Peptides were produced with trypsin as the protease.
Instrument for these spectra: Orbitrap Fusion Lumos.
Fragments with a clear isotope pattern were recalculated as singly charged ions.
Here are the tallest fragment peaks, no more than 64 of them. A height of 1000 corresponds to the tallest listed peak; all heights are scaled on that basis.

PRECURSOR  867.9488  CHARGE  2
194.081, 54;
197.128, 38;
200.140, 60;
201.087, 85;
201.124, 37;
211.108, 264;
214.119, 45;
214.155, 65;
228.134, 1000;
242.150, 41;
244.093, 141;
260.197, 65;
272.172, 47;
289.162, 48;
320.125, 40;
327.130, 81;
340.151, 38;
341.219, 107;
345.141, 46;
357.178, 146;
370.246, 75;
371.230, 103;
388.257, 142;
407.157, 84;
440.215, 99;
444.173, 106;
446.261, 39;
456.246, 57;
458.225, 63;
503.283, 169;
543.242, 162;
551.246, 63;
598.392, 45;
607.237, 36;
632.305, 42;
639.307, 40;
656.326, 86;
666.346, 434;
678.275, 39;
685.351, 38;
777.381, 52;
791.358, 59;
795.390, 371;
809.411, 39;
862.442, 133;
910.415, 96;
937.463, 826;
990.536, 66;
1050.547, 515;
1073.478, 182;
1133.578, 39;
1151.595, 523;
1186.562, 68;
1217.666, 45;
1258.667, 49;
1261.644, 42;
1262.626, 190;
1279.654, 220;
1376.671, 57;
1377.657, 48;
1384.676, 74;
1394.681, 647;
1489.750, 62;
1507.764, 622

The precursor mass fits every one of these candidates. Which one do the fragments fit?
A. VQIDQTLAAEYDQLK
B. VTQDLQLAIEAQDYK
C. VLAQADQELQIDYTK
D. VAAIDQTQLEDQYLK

Result: A, VQIDQTLAAEYDQLK. b and y ions that find a matching peak: 15 for A, 4 for B, 0 for C and 4 for D.

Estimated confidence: firm, 99%
Marked peaks: 200.14 = a2 | 201.09 = internal-AE | 211.11 = b2-NH3 | 214.16 = internal-QI-CO | 228.13 = b2 | 242.15 = internal-QI | 244.09 = internal-DQ | 260.20 = y2 | 327.13 = internal-DQT-H2O | 341.22 = b3 | 345.14 = internal-DQT | 357.18 = internal-QID | 370.25 = y3-H2O | 371.23 = y3-NH3 | 388.26 = y3 | 407.16 = internal-YDQ | 456.25 = b4 | 458.23 = internal-IDQT | 503.28 = y4 | 666.35 = y5 | 685.35 = b6 | 777.38 = y6-H2O | 795.39 = y6 | 809.41 = y14-H2O++ | 937.46 = y8 | 1050.55 = y9 | 1133.58 = y10-H2O | 1151.60 = y10 | 1261.64 = y11-H2O | 1262.63 = y11-NH3 | 1279.65 = y11 | 1376.67 = y12-H2O | 1377.66 = y12-NH3 | 1394.68 = y12 | 1489.75 = y13-H2O | 1507.76 = y13